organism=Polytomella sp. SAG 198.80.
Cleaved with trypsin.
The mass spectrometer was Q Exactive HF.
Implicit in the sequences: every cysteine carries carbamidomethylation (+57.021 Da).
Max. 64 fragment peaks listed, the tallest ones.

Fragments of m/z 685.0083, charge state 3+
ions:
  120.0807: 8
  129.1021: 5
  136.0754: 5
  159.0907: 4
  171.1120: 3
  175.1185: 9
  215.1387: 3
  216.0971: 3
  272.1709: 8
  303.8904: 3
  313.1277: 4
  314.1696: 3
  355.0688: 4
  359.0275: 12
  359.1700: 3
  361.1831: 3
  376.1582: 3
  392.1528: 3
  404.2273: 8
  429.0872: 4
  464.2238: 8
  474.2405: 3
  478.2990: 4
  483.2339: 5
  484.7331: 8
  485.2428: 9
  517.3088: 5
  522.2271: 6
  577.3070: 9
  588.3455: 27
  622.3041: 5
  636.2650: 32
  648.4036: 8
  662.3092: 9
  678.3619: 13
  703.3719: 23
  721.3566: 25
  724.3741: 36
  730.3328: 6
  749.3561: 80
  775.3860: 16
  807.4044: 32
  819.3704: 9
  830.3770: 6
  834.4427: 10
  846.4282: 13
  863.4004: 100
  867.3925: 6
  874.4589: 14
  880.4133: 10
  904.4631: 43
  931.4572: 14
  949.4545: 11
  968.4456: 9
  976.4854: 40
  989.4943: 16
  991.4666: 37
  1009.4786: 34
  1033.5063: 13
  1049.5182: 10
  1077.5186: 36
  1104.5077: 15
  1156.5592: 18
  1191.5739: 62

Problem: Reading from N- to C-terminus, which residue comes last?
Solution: Arginine, i.e. R.

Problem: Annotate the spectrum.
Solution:
* 175.1185 = y1
* 404.2273 = y3
* 517.3088 = y4
* 588.3455 = y5
* 703.3719 = y6
* 863.4004 = y7
* 976.4854 = y8
* 1191.5739 = y10
* 522.2271 = b4
* 636.2650 = b5
* 749.3561 = b6
* 1077.5186 = b9
* 931.4572 = b8-H2O
* 721.3566 = a6
* 216.0971 = internal-SQ
* 136.0754 = imm(Y)

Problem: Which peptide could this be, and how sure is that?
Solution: SRYDNLISQICDAIQTR, almost certain

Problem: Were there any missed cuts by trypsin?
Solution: 1, after R2.